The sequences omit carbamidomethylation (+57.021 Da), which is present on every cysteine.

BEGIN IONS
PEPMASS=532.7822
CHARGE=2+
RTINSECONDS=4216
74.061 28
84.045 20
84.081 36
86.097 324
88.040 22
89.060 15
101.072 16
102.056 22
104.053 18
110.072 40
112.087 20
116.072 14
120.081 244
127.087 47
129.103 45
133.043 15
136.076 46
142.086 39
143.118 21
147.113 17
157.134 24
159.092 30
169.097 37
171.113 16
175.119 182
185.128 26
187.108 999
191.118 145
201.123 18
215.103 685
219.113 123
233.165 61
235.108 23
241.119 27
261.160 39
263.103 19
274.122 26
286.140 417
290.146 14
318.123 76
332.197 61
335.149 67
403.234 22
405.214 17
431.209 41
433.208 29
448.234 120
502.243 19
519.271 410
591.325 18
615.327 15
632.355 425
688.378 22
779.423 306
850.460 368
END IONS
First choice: DVAFLALCR
Probability correct: 99%
Modifications: only the fixed ones
Calculated mass: 1063.5485 Da
Bond coverage: 7 of 8
Source protein: Adventurous gliding motility protein AgmK (agmK, Q1D2V1)
Observed mass: 1063.550 Da
Order not fixed by the main ion series: D1-V2
Ions assigned: a2 at 187.11, b2 at 215.10, y5 at 632.36, b3 at 286.14, y4 at 519.27, y7 at 850.46, L/I immonium at 86.10, y6 at 779.42, F immonium at 120.08, y1 at 175.12, internal AF-CO at 191.12, internal AF at 219.11, y3 at 448.23, y2-NH3 at 318.12, y2 at 335.15, internal FL-CO at 233.17, internal AFL at 332.20, y3-NH3 at 431.21, internal FL at 261.16, b4 at 433.21, internal LA at 185.13, internal LC at 274.12, internal LA-CO at 157.13, a1 at 88.04, internal AFLA at 403.23, internal VA-CO at 143.12, R-NH3 immonium at 112.09, y4-NH3 at 502.24, a4 at 405.21, internal VA at 171.11, y5-NH3 at 615.33, C(cam) immonium at 133.04

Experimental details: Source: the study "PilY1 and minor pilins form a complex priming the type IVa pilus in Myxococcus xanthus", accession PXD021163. Species of origin: Myxococcus xanthus DK 1622. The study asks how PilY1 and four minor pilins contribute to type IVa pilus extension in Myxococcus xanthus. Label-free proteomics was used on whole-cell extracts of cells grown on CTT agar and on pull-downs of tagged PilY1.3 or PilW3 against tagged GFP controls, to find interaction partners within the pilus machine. Conditions of this sample: strain: DK1622 derivative. Protease: trypsin. These spectra were measured on Q Exactive.